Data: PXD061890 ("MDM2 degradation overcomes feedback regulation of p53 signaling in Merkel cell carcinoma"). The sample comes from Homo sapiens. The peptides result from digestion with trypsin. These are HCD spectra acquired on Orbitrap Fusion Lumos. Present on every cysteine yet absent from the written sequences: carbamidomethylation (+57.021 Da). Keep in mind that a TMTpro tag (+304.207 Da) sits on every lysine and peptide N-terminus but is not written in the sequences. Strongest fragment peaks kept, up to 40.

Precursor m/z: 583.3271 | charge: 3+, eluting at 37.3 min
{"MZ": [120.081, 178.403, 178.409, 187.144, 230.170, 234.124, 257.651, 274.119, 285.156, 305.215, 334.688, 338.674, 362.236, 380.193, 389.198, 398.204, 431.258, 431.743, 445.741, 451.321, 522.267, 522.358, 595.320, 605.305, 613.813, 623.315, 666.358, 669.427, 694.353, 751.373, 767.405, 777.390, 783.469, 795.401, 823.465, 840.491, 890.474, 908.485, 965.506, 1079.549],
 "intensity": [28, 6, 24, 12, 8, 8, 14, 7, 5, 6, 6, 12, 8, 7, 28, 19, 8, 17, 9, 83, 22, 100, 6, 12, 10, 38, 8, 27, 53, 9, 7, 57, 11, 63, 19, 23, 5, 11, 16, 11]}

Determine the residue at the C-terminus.
Lysine, i.e. K.

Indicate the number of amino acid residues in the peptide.
The peptide has 11 residues.

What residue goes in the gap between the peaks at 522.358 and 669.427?
They sit 147.069 apart, and that matches phenylalanine (F) (residue mass 147.068).

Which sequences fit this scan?
1) GCTATLGNFAK (secure)

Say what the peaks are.
y2 522.358
y1 451.321
b5 795.401
b5-H2O 777.390
b4 694.353
b3 623.315
immonium F 120.081
y3 669.427
y5 840.491
b2 522.267
y5-NH3 823.465
b7 965.506
b3-H2O 605.305
b8 1079.549
b6 908.485
y4 783.469
a4 666.358
b1 362.236
a5 767.405
tag ion 305.215
a3 595.320
internal LGN 285.156
b6-H2O 890.474

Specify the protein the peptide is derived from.
Small ribosomal subunit protein uS5 (RPS2, P15880), residues 228 to 238.

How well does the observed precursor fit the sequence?
Calculated m/z: 583.3267; error: +0.6 ppm.

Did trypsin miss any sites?
No missed cleavages.

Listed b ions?
b1, b2, b3, b4, b5, b6, b7 and b8.